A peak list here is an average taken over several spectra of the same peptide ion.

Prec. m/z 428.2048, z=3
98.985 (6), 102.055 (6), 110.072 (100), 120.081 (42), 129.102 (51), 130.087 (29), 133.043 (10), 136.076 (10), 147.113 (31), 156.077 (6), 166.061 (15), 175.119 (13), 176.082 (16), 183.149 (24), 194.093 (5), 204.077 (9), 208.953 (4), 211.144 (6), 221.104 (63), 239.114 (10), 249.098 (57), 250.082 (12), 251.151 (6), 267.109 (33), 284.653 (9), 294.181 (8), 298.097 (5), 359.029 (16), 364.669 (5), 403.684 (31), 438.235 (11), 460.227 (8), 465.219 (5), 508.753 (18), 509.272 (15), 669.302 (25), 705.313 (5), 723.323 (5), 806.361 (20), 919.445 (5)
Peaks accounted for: 102.055 = a1; 110.072 = H immonium; 120.081 = F immonium; 129.102 = y1-H2O; 130.087 = y1-NH3; 133.043 = C(cam) immonium; 147.113 = y1; 183.149 = int(PL-CO); 211.144 = int(PL); 239.114 = a2; 249.098 = b2-H2O; 251.151 = int(LH); 267.109 = b2; 294.181 = y2; 298.097 = int(HC[+57.0215]); 403.684 = y7^2; 438.235 = y4; 460.227 = y8^2; 508.753 = y9^2; 509.272 = y5; 669.302 = y6; 806.361 = y7; 919.445 = y8
Best hit: EHPLHC[+57.0215]AGSFK [0.99]
Modifications: carbamidomethylation on C6
Formula: C56H83N17O16S
Calculated monoisotopic mass: 1281.5924 Da
Cleavages seen: 8 of 10
Protein match: 7-methyl-GTP pyrophosphatase (yceF, P0A729)
Residues: 142-152

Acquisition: The biological material was derived from Escherichia coli. Precursor fragmentation: HCD.